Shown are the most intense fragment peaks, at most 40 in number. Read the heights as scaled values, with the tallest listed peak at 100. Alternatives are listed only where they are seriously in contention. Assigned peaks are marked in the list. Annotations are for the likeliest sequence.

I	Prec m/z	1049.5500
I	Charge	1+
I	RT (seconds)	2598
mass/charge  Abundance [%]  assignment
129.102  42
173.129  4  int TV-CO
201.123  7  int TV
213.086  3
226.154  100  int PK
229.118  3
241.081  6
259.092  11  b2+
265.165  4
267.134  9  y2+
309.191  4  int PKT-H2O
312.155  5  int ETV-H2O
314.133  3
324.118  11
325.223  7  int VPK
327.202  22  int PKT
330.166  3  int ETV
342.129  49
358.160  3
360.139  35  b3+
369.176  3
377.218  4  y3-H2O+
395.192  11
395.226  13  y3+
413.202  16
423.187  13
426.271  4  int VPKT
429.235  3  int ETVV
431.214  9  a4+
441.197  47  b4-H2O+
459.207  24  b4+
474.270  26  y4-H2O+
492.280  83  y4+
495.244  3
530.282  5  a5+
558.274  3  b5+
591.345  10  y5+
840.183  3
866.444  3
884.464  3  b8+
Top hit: EETVVPKTF
Assignment confidence: very strong
Runners-up: none
Modifications: none
Elemental formula: C48H76N10O16
Monoisotopic mass: 1048.5441 Da
Precursor mass error: -1.3 ppm
Share of listed intensity explained: 71%
Bonds covered: 7 of 8
Taxon: Homo sapiens
Observed mass: 1048.543 Da
Residues whose order the peaks leave open: none

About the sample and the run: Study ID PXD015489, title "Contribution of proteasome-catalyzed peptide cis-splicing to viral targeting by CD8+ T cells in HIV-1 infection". The sample comes from Homo sapiens. Sample conditions: strain: C8166; material: T cell line cells; treatment: HIV-1 IIIB infection; extract: HLA class I-bound peptides (W6/32 immunoprecipitation). Undigested sample; no protease applied. Run on Orbitrap Fusion Lumos.